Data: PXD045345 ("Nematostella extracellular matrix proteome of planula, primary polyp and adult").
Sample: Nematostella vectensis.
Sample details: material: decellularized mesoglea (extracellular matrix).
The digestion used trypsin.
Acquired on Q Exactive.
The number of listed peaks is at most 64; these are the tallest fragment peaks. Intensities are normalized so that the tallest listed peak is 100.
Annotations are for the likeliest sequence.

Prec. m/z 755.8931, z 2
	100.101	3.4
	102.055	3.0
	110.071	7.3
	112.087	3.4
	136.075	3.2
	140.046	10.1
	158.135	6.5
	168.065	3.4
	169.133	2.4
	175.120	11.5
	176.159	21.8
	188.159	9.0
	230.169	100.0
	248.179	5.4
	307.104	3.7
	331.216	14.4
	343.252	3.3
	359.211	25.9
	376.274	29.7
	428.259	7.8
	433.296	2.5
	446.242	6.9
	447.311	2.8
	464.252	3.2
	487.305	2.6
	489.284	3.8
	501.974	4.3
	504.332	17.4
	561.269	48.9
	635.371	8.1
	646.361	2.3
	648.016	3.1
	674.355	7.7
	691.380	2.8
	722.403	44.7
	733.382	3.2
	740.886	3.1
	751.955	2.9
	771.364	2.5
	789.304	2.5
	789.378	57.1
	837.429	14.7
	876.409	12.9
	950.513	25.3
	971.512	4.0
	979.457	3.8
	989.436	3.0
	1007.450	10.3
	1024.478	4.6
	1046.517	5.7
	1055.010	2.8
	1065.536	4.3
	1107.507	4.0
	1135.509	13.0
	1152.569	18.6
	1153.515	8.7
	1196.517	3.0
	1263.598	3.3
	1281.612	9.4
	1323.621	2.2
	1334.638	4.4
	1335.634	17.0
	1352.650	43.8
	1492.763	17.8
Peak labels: y1 +K[+229.1629] = 376.274 | y2 +Q = 504.332 | y3 +M = 635.371 | y4 +S = 722.403 | y5 +D = 837.429 | y6 +L = 950.513 | y7 +D = 1065.536 | y8 +S = 1152.569 | b1 +[+229.1629]-E = 359.211 | b2 +S = 446.242 | b3 +D = 561.269 | b4 +L = 674.355 | b5 +D = 789.378 | b6 +S = 876.409 | b7 +M = 1007.450 | b8 +Q = 1135.509 | y2-NH3 = 487.305 | b5-H2O = 771.364 | b7-H2O = 989.436 | a1 = 331.216 | a4 = 646.361 | a7 = 979.457 | a8 = 1107.507 | Imm-E = 102.055 | whole tag = 230.169
Proposed peptides: {"[+229.1629]-ESDLDSMQK[+229.1629]": "confident, 99%"}
Modifications: a TMT 6/10/11-plex tag on the N-terminus and a TMT 6/10/11-plex tag on K9 | Mass error: -2.3 ppm | Cleavages seen: 8 of 8 | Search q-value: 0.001 | From protein: Tropomyosin (NEMVEDRAFT_v1g109978, A7S9G3) | Neutral mass: 1509.772 Da | Peptide ends: one end was not made by the enzyme